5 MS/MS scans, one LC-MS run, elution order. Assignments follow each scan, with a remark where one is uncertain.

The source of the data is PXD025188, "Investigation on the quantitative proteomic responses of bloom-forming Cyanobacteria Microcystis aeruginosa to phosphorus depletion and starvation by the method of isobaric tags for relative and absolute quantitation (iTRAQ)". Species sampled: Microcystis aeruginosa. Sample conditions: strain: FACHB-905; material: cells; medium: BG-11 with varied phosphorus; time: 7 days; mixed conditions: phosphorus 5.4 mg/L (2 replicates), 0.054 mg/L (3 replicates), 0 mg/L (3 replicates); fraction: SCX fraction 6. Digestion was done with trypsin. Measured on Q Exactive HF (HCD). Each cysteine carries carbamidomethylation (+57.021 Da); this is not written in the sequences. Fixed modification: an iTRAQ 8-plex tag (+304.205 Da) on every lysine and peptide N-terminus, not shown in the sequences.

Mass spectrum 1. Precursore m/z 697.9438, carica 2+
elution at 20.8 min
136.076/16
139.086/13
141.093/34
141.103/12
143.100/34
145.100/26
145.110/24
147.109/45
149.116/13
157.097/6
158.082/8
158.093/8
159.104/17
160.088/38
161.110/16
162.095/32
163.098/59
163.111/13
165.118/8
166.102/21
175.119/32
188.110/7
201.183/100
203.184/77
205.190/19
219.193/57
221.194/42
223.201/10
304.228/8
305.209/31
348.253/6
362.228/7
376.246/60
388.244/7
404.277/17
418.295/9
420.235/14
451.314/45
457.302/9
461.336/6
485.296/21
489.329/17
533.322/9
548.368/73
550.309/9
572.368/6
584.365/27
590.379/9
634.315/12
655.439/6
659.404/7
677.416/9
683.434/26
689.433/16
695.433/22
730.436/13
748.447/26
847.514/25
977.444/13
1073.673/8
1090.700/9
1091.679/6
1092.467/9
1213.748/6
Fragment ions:
305.209: intact tag
348.253: a_1
376.246: b_1
451.314: y_1
461.336: a_2
489.329: b_2
548.368: y_2
572.368: b_3-H2O
590.379: b_3
659.404: b_4-H2O
677.416: b_4
689.433: precursor-NH3^2
730.436: b_5-H2O
748.447: b_5
847.514: b_6
Peptide: ALTSAVPK
Assignment confidence: 0.90
Share of listed intensity explained: 25%; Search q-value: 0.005; Organism: Microcystis aeruginosa; Observed mass: 1393.873 Da

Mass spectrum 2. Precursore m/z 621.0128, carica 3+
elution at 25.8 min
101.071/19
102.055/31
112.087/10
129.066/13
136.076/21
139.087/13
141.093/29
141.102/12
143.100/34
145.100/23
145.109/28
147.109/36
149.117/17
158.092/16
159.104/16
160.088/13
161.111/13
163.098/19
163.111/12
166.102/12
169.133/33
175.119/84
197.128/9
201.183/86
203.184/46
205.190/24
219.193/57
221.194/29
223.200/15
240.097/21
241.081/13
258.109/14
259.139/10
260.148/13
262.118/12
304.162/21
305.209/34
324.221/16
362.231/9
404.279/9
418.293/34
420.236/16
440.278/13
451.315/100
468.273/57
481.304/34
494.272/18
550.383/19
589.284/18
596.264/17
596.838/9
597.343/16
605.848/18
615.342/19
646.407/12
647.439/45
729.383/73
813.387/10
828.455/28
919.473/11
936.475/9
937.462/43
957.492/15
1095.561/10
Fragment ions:
101.071: imm Q
102.055: imm E
136.076: imm Y
305.209: intact tag
324.221: y_3^2
440.278: a_1
451.315: y_1
468.273: b_1
550.383: y_2
615.342: b_2
647.439: y_3
729.383: b_3
828.455: b_4
957.492: b_5
Peptide: YFNVEQEPVK
Assignment confidence: 0.98
Share of listed intensity explained: 31%; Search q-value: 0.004; Organism: Microcystis aeruginosa; Observed mass: 1860.017 Da

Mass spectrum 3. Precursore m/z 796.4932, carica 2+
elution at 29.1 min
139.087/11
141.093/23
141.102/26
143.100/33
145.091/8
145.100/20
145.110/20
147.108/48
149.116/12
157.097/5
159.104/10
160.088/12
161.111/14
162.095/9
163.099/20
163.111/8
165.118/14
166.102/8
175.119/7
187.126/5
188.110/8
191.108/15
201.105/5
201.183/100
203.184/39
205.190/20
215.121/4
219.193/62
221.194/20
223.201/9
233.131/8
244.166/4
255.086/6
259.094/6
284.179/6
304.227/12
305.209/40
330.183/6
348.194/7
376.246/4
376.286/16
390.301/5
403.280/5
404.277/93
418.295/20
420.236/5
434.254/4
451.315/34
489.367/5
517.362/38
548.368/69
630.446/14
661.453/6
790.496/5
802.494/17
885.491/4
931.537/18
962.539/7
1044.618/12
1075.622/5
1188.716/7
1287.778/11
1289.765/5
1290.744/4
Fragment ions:
305.209: intact tag
451.315: y_1
548.368: y_2
661.453: y_3
790.496: y_4
802.494: b_4
931.537: b_5
1044.618: b_6
Peptide: NNLREIPK
Assignment confidence: 0.40
Observed mass: 1590.972 Da

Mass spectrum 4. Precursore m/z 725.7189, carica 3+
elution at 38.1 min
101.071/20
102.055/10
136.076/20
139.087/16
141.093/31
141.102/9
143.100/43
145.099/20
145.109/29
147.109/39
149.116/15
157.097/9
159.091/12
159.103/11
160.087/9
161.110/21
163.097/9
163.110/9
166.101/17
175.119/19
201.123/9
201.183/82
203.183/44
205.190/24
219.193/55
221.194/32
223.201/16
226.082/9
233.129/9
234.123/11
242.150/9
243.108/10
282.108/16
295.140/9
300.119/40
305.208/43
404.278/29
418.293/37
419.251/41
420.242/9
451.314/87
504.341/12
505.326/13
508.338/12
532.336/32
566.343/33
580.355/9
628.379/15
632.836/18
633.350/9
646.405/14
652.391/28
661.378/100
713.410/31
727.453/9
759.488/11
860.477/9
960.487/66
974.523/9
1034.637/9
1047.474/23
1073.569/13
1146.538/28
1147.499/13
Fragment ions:
101.071: imm Q
102.055: imm E
282.108: internal PSD-H2O
300.119: internal PSD
305.208: intact tag
419.251: b_1
451.314: y_1
504.341: a_2
532.336: b_2
566.343: y_2
661.378: b_3
713.410: y_3
860.477: y_4
960.487: b_6
974.523: y_5
1073.569: b_7
Peptide: NLEPSDIQNFFDK
Assignment confidence: 0.99
Share of listed intensity explained: 38%; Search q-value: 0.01; Organism: Microcystis aeruginosa; Observed mass: 2174.135 Da

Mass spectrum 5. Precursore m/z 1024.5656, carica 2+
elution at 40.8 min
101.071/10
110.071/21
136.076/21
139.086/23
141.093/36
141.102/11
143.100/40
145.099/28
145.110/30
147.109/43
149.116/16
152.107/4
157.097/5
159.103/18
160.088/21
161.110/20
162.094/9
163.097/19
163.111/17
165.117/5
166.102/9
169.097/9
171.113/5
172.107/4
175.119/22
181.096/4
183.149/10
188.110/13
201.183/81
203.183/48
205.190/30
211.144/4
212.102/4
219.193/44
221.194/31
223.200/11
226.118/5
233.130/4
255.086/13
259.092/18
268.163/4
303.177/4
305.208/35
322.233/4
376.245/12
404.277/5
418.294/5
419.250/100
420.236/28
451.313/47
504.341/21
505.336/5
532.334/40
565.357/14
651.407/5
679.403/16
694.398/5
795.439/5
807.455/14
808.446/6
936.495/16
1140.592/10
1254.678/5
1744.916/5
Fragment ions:
101.071: imm Q
305.208: intact tag
419.250: b_1
451.313: y_1
504.341: a_2
532.334: b_2
565.357: y_2
651.407: a_3
679.403: b_3
694.398: y_3
795.439: y_4
807.455: b_4
936.495: b_5
1140.592: b_7
Peptide: NIFQEFGLTENK
Assignment confidence: 0.99
Share of listed intensity explained: 29%; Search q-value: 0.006; Organism: Microcystis aeruginosa; Observed mass: 2047.117 Da